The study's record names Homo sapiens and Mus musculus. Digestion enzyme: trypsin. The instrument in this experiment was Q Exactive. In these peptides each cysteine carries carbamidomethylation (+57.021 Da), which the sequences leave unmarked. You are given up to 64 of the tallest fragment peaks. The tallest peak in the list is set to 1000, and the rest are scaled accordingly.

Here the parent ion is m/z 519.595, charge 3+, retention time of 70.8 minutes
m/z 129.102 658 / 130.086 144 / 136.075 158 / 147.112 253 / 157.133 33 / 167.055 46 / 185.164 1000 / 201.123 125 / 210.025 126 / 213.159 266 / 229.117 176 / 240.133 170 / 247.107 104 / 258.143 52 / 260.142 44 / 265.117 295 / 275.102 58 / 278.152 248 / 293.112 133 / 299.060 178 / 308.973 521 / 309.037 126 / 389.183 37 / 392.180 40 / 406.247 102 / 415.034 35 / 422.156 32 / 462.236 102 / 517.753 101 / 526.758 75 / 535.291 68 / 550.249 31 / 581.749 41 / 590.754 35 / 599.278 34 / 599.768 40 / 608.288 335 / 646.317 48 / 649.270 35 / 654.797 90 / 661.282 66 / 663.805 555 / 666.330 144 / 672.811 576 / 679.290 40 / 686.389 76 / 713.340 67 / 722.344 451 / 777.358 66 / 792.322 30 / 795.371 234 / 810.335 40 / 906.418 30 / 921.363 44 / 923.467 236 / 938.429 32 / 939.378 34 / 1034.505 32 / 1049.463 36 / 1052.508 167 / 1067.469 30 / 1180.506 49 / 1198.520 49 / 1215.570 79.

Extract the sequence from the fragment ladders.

With a charge of 3+, the precursor at m/z 519.595 amounts to 1555.763 Da as a neutral molecule.

The y ladder begins at 19.018 (water plus a proton) and is read from the C-terminus:
y1 147.112: +128.094 = K
y2 278.152: +131.040 = M
y3 406.247: +128.095 = K
y4 535.291: +129.044 = E
y5 666.330: +131.039 = M
y6 795.371: +129.041 = E
y7 923.467: +128.096 = K
y8 1052.508: +129.041 = E
y9 1215.570: +163.062 = Y
Taking the last y ion from MH+ leaves 341.20 = an unassigned stretch

Reading, N- to C-terminus: (341.20 Da)YEKEMEKMK (unresolved stretches are given as masses).

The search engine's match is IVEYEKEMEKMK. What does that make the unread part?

Gap 341.20 -> IVE (341.195)
Whole peptide: calculated 1555.763 Da, measured 1555.763.

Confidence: very strong
Peak assignments: 129.102: y_1-H2O, 130.086: y_1-NH3, 136.075: Imm-Y, 147.112: y_1, 185.164: a_2, 201.123: internal-VE-CO, 213.159: b_2, 229.117: internal-VE, 240.133: internal-EK-H2O, 258.143: internal-EK, 260.142: y_2-H2O, 265.117: internal-EY-CO, 275.102: internal-EY-H2O, 278.152: y_2, 293.112: internal-EY, 389.183: y_6-H2O^2, 392.180: internal-VEY, 406.247: y_3, 422.156: internal-EYE, 462.236: y_7^2, 517.753: y_8-H2O^2, 526.758: y_8^2, 535.291: y_4, 550.249: internal-EYEK, 599.278: y_9-H2O^2, 608.288: y_9^2, 663.805: y_10-H2O^2, 666.330: y_5, 672.811: y_10^2, 713.340: y_11-H2O^2, 722.344: y_11^2, 777.358: y_6-H2O, 795.371: y_6, 923.467: y_7, 1034.505: y_8-H2O, 1052.508: y_8, 1215.570: y_9